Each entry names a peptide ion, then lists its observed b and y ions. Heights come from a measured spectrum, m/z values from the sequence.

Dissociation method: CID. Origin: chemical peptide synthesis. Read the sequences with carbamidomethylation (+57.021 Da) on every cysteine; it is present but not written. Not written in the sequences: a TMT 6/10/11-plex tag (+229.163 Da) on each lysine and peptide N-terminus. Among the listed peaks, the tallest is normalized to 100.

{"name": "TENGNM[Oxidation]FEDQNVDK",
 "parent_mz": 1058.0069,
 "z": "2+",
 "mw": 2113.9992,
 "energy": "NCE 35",
 "ions": [[376.276, 100.0, "y_1"], [460.260, 16.7, "b_2"], [491.303, 16.7, "y_2"], [745.368, 16.7, "b_5"], [832.473, 100.0, "y_5"], [947.500, 50.0, "y_6"], [1039.472, 33.3, "b_7"], [1168.514, 16.7, "b_8"], [1283.541, 83.3, "b_9"], [1739.738, 50.0, "b_13"]]}

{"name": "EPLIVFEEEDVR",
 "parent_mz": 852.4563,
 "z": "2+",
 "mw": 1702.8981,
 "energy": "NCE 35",
 "ions": [[274.187, 53.0, "y_2"], [359.213, 48.0, "b_1"], [388.675, 2.0, "y_6^2"], [389.214, 6.0, "y_3"], [456.266, 5.0, "b_2"], [518.257, 6.0, "y_4"], [568.285, 2.0, "y_9^2"], [569.350, 18.0, "b_3"], [647.299, 14.0, "y_5"], [673.354, 2.0, "y_11^2"], [682.434, 31.0, "b_4"], [776.342, 7.0, "y_6"], [781.502, 35.0, "b_5"], [923.411, 21.0, "y_7"], [928.570, 15.0, "b_6"], [1022.479, 24.0, "y_8"], [1057.613, 18.0, "b_7"], [1135.563, 12.0, "y_9"], [1186.656, 12.0, "b_8"], [1248.647, 3.0, "y_10"], [1315.698, 9.0, "b_9"], [1345.700, 100.0, "y_11"], [1430.725, 94.0, "b_10"], [1529.794, 5.0, "b_11"]]}

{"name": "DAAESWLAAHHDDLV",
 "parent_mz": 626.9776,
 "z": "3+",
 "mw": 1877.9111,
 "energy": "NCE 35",
 "ions": [[403.693, 5.6, "y_7^2"], [439.212, 2.8, "y_8^2"], [487.271, 5.6, "b_3"], [495.754, 5.6, "y_9^2"], [598.283, 11.1, "y_5"], [616.314, 11.1, "b_4"], [641.325, 5.6, "b_10^2"], [703.346, 16.7, "b_5"], [709.854, 11.1, "b_11^2"], [735.342, 11.1, "y_6"], [767.368, 13.9, "b_12^2"], [806.379, 13.9, "y_7"], [824.881, 100.0, "b_13^2"], [877.416, 22.2, "y_8"], [881.423, 36.1, "b_14^2"], [889.425, 22.2, "b_6"], [990.500, 5.6, "y_9"], [1002.509, 5.6, "b_7"]]}

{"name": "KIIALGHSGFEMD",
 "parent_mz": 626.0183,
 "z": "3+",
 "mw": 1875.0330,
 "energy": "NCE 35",
 "ions": [[265.085, 7.7, "y_2"], [294.218, 7.7, "b_1^2"], [350.760, 15.4, "b_2^2"], [394.128, 7.7, "y_3"], [407.302, 23.1, "b_3^2"], [440.169, 69.2, "y_8^2"], [442.820, 15.4, "b_4^2"], [499.362, 15.4, "b_5^2"], [527.873, 30.8, "b_6^2"], [532.229, 76.9, "y_10^2"], [587.428, 30.8, "b_1"], [588.771, 15.4, "y_11^2"], [596.403, 53.8, "b_7^2"], [598.218, 7.7, "y_5"], [639.919, 23.1, "b_8^2"], [668.429, 38.5, "b_9^2"], [685.250, 7.7, "y_6"], [741.964, 30.8, "b_10^2"], [806.485, 100.0, "b_11^2"], [1054.739, 7.7, "b_6"]]}

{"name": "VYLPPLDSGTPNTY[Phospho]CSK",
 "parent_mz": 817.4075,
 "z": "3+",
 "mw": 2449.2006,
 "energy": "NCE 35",
 "ions": [[329.239, 3.0, "b_1"], [376.276, 16.0, "y_1"], [433.688, 1.0, "y_4^2"], [463.308, 6.0, "y_2"], [484.212, 3.0, "y_5^2"], [492.302, 4.0, "b_2"], [541.233, 1.0, "y_6^2"], [589.759, 100.0, "y_7^2"], [605.386, 33.0, "b_3"], [623.338, 20.0, "y_3"], [640.283, 13.0, "y_8^2"], [668.794, 7.0, "y_9^2"], [702.439, 6.0, "b_4"], [712.310, 10.0, "y_10^2"], [769.823, 10.0, "y_11^2"], [799.492, 40.0, "b_5"], [866.368, 9.0, "y_4"], [874.892, 1.0, "y_13^2"], [912.576, 10.0, "b_6"], [923.418, 17.0, "y_14^2"], [967.416, 12.0, "y_5"], [979.960, 3.0, "y_15^2"], [1027.603, 24.0, "b_7"], [1061.492, 2.0, "y_16^2"], [1081.459, 19.0, "y_6"], [1114.635, 14.0, "b_8"], [1171.656, 4.0, "b_9"], [1178.511, 13.0, "y_7"], [1272.704, 44.0, "b_10"]]}

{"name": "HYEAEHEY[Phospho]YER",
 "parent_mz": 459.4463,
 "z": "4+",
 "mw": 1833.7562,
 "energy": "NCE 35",
 "ions": [[175.119, 22.0, "y_1"], [184.118, 11.0, "b_1^2"], [304.162, 6.0, "y_2"], [326.124, 2.0, "y_6^3"], [330.171, 29.0, "b_3^2"], [332.829, 11.0, "b_6^3"], [365.690, 7.0, "b_4^2"], [367.229, 83.0, "b_1"], [369.138, 4.0, "y_7^3"], [375.844, 43.0, "b_7^3"], [392.817, 4.0, "y_8^3"], [420.152, 35.0, "y_5^2"], [430.211, 21.0, "b_5^2"], [435.831, 13.0, "y_9^3"], [467.225, 13.0, "y_3"], [488.682, 26.0, "y_6^2"], [490.185, 35.0, "y_10^3"], [498.740, 46.0, "b_6^2"], [511.208, 7.0, "b_9^3"], [530.292, 15.0, "b_2"], [553.203, 8.0, "y_7^2"], [554.222, 4.0, "b_10^3"], [563.262, 8.0, "b_7^2"], [588.721, 100.0, "y_8^2"], [653.243, 27.0, "y_9^2"], [659.335, 6.0, "b_3"], [684.777, 12.0, "b_8^2"], [710.255, 18.0, "y_4"], [730.372, 2.0, "b_4"], [734.774, 22.0, "y_10^2"], [766.308, 14.0, "b_9^2"], [839.297, 9.0, "y_5"], [859.415, 17.0, "b_5"], [976.356, 1.0, "y_6"]]}

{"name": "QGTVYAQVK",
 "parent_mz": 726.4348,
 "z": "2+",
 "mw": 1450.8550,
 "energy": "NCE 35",
 "ions": [[358.229, 43.0, "b_1"], [376.276, 80.0, "y_1"], [415.250, 15.0, "b_2"], [475.344, 49.0, "y_2"], [516.298, 53.0, "b_3"], [603.403, 36.0, "y_3"], [615.366, 71.0, "b_4"], [674.440, 65.0, "y_4"], [778.430, 58.0, "b_5"], [837.503, 100.0, "y_5"], [849.467, 38.0, "b_6"], [936.572, 44.0, "y_6"], [977.525, 61.0, "b_7"], [1037.619, 15.0, "y_7"], [1076.594, 56.0, "b_8"], [1094.641, 86.0, "y_8"]]}